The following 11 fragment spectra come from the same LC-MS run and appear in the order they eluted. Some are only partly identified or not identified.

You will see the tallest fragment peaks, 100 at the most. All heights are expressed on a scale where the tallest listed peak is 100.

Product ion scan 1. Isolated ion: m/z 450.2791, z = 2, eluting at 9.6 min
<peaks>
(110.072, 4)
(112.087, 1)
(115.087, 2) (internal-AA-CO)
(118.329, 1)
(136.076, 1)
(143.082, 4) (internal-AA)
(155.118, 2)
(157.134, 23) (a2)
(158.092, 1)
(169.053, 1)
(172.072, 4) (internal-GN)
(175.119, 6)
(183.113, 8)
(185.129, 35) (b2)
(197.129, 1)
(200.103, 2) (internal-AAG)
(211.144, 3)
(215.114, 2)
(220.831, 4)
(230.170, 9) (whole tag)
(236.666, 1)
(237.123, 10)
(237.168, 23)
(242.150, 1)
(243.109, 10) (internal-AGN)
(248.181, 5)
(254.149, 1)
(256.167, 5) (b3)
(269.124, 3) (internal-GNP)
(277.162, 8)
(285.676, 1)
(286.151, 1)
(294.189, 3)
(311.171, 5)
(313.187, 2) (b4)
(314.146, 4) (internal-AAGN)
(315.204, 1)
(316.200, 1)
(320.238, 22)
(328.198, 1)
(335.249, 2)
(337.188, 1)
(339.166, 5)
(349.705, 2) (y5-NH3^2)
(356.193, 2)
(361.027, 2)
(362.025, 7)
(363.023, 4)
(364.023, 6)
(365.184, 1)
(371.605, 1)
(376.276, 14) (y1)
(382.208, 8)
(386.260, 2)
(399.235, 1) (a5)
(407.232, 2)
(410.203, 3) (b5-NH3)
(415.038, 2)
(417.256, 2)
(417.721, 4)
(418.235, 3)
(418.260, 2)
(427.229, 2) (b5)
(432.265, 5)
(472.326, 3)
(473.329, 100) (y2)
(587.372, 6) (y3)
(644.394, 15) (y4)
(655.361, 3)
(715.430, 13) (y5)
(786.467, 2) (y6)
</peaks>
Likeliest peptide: LAAGNPK(tmt)
Reliability: firm
PTMs: a TMT 6/10/11-plex tag on K7
Bonds covered: 6 of 6
Observed mass: 898.544 Da

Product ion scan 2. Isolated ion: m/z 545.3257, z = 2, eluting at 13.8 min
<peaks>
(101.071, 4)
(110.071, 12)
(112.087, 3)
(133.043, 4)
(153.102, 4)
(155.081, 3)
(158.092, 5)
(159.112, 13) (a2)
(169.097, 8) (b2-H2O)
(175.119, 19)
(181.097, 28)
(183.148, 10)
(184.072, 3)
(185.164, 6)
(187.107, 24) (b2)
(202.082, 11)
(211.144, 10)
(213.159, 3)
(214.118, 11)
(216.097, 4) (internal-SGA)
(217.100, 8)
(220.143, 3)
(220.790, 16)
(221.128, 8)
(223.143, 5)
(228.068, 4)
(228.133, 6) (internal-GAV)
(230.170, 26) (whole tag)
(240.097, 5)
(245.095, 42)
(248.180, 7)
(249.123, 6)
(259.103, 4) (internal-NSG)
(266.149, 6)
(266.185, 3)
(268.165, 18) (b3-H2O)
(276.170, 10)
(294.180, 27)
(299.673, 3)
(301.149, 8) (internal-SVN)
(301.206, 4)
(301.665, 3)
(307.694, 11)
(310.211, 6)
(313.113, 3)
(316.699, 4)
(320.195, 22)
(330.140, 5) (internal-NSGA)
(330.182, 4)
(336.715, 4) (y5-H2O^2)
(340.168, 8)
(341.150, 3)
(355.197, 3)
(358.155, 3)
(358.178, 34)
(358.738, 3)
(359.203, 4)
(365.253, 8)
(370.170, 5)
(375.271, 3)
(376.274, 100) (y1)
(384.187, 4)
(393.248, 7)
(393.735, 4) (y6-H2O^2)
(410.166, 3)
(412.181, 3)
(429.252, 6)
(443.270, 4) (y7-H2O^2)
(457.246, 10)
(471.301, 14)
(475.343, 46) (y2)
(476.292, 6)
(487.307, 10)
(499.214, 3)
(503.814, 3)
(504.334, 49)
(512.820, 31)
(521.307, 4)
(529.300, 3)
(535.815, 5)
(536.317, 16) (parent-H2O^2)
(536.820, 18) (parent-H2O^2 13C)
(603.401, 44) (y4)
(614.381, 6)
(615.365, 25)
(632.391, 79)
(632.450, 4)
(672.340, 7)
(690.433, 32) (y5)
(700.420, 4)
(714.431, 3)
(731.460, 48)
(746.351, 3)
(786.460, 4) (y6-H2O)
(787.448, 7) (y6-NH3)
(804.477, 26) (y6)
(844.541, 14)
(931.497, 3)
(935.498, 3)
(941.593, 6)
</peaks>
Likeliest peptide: VSVNSGAVK(tmt)
Reliability: firm
PTMs: a TMT 6/10/11-plex tag on K9
Bonds covered: 6 of 8
Observed mass: 1088.637 Da

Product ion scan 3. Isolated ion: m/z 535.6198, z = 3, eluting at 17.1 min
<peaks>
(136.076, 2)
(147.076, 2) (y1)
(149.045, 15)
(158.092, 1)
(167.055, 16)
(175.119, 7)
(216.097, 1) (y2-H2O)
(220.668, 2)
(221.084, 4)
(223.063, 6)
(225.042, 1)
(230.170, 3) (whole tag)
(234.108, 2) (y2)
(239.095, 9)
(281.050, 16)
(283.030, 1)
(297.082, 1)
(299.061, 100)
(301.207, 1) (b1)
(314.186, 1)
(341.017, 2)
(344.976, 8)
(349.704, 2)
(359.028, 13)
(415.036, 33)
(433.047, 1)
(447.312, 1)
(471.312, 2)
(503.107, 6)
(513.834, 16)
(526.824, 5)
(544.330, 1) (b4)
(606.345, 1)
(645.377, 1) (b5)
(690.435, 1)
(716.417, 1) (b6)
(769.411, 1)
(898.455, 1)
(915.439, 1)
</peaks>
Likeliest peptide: (tmt)-AATATAASQAAVQSQ
Reliability: good
PTMs: a TMT 6/10/11-plex tag on the N-terminus
Bonds covered: 6 of 14
Observed mass: 1603.838 Da

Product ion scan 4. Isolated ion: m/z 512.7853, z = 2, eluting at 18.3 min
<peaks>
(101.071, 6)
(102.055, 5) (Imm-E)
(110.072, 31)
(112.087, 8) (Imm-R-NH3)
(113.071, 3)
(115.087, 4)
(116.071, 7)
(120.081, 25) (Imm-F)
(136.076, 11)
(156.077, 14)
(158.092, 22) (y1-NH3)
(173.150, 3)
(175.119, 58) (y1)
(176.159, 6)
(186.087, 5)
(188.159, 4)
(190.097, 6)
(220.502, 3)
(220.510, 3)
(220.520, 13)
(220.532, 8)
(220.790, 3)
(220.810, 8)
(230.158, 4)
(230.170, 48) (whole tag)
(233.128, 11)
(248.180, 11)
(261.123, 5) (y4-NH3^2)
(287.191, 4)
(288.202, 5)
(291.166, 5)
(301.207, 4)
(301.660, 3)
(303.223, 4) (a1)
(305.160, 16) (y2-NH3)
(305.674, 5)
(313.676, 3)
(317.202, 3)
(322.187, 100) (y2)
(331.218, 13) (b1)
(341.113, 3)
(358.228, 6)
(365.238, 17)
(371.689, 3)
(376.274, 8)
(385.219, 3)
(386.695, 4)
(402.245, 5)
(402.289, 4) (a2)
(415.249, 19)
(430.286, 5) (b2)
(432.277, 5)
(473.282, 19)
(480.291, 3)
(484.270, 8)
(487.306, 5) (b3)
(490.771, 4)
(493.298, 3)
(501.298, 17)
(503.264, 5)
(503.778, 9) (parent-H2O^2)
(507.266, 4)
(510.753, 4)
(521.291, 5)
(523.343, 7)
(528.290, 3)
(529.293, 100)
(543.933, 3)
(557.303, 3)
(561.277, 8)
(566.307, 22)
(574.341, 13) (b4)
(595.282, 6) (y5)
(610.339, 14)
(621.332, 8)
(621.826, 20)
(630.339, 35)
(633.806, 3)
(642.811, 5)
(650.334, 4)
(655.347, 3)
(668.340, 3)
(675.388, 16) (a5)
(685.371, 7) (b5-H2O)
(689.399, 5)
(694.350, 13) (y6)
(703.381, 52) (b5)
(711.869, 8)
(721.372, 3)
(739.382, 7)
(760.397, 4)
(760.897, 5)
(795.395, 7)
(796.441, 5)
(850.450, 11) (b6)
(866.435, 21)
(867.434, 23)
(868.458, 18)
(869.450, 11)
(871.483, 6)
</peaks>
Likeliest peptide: (tmt)-TVGSEFR
Reliability: good
PTMs: a TMT 6/10/11-plex tag on the N-terminus
Bonds covered: 6 of 6
Observed mass: 1023.556 Da

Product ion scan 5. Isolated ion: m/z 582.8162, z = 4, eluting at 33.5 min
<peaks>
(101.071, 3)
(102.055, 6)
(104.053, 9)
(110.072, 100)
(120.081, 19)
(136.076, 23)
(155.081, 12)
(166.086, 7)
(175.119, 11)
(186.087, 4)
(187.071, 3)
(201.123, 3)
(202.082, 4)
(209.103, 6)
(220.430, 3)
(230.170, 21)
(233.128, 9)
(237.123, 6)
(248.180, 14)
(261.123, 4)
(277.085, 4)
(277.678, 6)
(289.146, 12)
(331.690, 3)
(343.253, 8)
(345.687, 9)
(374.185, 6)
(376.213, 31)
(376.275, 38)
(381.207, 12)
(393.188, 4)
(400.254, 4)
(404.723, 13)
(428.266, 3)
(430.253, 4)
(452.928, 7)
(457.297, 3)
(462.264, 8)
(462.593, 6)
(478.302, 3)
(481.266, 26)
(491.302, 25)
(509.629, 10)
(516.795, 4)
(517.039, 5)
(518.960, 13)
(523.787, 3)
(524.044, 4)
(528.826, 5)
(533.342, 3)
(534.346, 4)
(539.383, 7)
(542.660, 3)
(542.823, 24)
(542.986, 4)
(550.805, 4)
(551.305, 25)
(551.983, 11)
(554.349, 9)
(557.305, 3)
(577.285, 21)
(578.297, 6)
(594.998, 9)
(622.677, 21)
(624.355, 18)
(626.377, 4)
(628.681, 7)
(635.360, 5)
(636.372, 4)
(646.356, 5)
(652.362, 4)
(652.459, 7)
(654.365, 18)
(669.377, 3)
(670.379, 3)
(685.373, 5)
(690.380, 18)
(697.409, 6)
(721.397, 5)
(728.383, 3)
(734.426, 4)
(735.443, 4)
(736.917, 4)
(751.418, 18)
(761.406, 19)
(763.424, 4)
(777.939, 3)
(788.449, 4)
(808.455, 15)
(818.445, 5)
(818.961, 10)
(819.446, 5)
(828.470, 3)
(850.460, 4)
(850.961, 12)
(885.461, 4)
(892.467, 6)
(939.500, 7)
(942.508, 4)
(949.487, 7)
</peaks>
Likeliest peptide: not identified
Observed mass: 2327.236 Da

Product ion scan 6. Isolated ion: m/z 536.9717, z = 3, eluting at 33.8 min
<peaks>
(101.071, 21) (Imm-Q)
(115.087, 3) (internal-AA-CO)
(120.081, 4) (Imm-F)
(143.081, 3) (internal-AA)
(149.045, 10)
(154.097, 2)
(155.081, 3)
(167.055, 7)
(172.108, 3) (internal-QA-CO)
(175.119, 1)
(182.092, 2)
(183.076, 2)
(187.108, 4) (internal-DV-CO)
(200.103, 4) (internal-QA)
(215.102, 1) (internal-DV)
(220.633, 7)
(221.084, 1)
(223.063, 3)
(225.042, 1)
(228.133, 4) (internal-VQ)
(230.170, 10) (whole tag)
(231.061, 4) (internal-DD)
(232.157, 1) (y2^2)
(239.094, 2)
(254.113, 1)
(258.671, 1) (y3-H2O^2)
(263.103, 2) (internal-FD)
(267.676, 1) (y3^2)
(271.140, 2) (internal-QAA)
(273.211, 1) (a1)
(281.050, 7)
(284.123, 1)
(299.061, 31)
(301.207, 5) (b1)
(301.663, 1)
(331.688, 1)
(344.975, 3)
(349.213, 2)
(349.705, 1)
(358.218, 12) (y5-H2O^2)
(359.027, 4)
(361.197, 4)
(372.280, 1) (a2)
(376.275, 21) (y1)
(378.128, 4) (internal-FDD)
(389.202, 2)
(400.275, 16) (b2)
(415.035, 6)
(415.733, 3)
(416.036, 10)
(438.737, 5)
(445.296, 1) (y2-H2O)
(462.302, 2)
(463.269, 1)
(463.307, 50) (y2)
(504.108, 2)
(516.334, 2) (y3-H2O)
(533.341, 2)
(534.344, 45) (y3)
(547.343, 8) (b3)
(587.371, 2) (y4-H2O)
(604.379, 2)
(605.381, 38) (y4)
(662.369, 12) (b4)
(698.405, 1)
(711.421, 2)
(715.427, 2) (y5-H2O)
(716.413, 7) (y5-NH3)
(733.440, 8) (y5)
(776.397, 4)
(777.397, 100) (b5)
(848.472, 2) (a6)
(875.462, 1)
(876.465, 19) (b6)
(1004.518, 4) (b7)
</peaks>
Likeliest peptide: (tmt)-AVFDDVQAASK(tmt)
Reliability: firm
PTMs: a TMT 6/10/11-plex tag on the N-terminus and a TMT 6/10/11-plex tag on K11
Bonds covered: 10 of 10
Observed mass: 1607.893 Da

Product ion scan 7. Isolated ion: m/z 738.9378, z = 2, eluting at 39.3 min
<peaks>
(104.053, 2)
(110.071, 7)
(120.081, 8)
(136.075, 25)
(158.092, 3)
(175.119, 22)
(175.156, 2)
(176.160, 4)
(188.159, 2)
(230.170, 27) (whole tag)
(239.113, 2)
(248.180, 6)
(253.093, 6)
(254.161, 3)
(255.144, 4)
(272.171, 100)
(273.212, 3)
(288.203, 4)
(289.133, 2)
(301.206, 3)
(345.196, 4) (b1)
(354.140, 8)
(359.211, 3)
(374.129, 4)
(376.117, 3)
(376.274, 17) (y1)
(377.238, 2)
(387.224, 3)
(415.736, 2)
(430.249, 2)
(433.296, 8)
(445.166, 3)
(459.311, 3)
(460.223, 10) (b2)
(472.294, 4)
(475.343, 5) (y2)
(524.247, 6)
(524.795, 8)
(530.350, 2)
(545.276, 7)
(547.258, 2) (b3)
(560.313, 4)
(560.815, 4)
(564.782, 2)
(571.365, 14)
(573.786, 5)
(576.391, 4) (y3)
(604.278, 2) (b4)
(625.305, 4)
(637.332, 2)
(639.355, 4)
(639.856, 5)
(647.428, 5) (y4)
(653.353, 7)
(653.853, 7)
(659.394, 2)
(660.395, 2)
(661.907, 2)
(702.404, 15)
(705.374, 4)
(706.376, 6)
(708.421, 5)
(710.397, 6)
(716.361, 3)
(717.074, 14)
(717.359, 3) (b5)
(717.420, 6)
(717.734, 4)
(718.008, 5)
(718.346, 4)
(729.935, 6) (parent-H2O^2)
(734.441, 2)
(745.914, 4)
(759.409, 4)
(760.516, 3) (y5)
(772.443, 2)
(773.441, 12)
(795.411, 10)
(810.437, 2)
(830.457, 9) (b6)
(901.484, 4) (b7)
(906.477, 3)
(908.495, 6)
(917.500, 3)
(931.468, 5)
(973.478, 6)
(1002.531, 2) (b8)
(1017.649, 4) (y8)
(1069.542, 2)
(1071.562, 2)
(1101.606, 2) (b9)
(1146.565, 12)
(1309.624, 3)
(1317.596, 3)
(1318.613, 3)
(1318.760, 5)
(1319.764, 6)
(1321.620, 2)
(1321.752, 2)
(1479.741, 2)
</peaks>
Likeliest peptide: (tmt)-DN(deam)SGLLATVK(tmt)
Reliability: good
PTMs: a TMT 6/10/11-plex tag on the N-terminus, deamidation on N2 and a TMT 6/10/11-plex tag on K10
Bonds covered: 9 of 9
Observed mass: 1475.861 Da

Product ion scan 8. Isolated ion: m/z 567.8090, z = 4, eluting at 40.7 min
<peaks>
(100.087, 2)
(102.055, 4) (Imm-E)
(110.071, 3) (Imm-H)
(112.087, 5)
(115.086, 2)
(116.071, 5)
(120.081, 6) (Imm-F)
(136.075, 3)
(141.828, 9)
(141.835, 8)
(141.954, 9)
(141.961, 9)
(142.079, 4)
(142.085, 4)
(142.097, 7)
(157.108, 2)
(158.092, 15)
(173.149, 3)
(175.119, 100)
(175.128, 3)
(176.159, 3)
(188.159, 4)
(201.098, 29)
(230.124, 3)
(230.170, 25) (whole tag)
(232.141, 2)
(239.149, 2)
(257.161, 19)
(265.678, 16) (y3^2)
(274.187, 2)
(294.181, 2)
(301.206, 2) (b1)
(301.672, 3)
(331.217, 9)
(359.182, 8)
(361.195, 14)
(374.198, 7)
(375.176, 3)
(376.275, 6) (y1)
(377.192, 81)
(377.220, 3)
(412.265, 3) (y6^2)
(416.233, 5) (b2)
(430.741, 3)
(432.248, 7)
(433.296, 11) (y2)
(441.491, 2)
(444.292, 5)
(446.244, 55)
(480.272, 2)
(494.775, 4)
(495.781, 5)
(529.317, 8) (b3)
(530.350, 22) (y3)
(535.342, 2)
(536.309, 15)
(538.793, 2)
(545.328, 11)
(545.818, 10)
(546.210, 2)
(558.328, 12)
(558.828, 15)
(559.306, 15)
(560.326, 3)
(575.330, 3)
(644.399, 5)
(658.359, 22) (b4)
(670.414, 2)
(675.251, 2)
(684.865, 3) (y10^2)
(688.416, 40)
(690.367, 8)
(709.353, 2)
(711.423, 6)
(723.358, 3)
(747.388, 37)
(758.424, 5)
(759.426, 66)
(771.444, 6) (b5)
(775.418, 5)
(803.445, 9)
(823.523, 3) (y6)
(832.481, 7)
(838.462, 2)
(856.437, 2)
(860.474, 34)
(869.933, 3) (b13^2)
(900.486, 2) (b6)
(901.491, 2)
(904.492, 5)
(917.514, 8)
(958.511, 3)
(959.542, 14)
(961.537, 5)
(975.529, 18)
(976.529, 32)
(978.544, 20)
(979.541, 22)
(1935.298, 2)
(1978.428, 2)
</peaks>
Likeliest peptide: (tmt)-ADLEIEFM(ox)NHPPVPGK(tmt)
Reliability: good
PTMs: a TMT 6/10/11-plex tag on the N-terminus, oxidation on M8 and a TMT 6/10/11-plex tag on K16
Bonds covered: 10 of 15
Observed mass: 2267.207 Da

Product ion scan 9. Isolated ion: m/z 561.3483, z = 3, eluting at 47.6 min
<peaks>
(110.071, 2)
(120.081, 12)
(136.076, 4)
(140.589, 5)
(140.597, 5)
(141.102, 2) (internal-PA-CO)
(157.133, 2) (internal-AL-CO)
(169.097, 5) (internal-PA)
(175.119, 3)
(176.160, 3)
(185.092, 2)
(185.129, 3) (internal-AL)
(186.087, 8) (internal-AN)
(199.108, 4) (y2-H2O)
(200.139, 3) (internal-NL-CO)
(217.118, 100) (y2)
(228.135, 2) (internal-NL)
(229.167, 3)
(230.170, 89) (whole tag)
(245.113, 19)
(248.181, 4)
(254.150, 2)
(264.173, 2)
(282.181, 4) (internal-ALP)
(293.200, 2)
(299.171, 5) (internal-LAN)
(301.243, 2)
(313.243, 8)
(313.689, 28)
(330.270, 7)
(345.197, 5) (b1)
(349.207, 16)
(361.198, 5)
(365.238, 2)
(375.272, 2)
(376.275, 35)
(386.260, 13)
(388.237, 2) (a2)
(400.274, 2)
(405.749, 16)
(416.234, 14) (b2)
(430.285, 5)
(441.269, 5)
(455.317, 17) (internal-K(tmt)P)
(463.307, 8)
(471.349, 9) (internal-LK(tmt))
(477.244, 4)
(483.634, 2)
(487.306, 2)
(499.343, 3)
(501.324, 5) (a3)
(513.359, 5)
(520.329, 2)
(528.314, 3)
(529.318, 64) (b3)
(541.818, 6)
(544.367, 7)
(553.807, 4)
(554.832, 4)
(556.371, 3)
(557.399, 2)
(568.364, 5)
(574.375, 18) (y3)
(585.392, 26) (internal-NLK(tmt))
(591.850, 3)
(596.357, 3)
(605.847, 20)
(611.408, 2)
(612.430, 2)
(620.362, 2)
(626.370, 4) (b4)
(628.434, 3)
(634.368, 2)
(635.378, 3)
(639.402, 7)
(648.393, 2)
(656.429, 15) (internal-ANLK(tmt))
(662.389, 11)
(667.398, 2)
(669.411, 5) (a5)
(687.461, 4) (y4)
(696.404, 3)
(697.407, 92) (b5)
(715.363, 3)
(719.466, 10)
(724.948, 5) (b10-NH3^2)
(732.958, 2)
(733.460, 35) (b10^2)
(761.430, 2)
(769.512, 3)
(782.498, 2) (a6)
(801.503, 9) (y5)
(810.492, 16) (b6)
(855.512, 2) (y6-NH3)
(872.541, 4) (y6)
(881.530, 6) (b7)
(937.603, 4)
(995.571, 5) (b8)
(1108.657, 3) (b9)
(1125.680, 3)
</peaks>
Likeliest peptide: (tmt)-DALPALANLK(tmt)PT
Reliability: firm
PTMs: a TMT 6/10/11-plex tag on the N-terminus and a TMT 6/10/11-plex tag on K10
Bonds covered: 10 of 11
Observed mass: 1681.023 Da

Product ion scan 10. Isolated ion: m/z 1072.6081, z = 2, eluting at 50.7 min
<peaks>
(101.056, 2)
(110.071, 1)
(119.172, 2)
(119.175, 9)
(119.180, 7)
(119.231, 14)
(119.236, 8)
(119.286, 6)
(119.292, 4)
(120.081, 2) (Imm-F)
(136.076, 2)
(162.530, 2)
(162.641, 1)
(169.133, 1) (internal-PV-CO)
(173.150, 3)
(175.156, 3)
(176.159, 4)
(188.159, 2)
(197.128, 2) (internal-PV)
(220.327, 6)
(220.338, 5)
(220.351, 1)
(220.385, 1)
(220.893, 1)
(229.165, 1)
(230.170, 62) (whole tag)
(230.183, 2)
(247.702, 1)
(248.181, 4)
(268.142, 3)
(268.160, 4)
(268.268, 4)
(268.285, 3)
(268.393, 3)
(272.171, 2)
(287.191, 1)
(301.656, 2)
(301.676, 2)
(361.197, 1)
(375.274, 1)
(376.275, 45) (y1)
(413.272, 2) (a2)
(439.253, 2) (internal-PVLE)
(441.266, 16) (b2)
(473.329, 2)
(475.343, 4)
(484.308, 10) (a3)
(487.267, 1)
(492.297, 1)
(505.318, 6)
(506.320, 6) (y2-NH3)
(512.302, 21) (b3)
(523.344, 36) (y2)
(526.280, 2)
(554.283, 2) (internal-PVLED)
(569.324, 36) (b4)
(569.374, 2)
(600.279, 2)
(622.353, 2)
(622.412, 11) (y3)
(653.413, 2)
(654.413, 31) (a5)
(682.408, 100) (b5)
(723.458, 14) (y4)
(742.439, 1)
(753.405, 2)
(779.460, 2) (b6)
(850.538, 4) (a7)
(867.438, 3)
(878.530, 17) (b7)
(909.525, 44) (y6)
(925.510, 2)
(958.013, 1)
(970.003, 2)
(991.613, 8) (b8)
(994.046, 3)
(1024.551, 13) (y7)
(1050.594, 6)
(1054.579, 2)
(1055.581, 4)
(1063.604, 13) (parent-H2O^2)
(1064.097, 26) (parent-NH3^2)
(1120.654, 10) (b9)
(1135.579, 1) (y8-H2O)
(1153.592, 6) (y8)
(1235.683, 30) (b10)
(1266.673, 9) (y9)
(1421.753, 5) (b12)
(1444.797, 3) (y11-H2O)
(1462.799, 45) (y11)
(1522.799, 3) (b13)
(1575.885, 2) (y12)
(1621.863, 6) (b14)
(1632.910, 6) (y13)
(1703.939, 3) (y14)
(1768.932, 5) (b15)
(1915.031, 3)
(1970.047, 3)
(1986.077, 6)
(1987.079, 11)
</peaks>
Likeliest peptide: (tmt)-PNAGLPVLEDGETVFK(tmt)
Reliability: firm
PTMs: a TMT 6/10/11-plex tag on the N-terminus and a TMT 6/10/11-plex tag on K16
Bonds covered: 13 of 15
Observed mass: 2143.202 Da

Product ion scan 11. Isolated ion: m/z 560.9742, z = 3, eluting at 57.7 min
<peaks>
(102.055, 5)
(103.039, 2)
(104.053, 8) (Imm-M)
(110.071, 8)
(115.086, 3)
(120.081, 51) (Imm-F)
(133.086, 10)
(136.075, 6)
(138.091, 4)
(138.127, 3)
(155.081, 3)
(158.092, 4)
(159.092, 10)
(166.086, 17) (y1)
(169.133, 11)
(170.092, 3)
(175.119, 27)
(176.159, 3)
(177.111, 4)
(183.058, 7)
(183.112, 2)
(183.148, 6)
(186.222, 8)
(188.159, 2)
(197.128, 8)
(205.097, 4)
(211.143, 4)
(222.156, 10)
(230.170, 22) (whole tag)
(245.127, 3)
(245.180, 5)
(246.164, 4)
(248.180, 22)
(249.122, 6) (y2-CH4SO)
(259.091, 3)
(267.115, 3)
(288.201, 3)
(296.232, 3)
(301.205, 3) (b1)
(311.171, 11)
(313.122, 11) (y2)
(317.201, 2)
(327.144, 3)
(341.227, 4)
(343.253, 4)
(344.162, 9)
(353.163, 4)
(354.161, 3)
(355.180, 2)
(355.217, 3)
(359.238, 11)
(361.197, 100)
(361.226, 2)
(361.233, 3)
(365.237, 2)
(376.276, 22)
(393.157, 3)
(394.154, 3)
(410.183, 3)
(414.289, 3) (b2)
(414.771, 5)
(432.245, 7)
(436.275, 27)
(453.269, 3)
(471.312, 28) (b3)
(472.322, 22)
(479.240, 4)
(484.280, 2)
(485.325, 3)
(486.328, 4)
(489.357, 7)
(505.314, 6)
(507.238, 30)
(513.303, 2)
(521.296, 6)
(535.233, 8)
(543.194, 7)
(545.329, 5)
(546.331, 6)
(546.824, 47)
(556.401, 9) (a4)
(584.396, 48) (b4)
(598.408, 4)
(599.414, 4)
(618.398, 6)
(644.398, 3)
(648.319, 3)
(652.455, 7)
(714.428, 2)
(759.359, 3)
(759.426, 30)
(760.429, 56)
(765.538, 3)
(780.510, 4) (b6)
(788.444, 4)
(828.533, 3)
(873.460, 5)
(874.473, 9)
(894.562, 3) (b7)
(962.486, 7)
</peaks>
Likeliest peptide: (tmt)-ALGIPVNMFPVM(ox)F
Reliability: good
Could also be: (tmt)-ALGIPVNM(ox)FPVMF [speculative]
The site of the modification is ambiguous.
PTMs: a TMT 6/10/11-plex tag on the N-terminus and oxidation on M12
Bonds covered: 8 of 12
Observed mass: 1679.901 Da

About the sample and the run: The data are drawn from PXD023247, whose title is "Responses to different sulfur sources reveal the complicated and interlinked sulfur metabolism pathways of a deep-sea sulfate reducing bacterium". The sample was obtained from Oceanidesulfovibrio marinus. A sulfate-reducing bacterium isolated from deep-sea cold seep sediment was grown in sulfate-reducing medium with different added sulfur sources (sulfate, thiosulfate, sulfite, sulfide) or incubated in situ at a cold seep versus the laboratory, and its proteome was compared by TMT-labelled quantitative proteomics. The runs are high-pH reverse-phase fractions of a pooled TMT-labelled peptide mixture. For digestion, trypsin was used. How were the spectra acquired? On Q Exactive Plus, using HCD.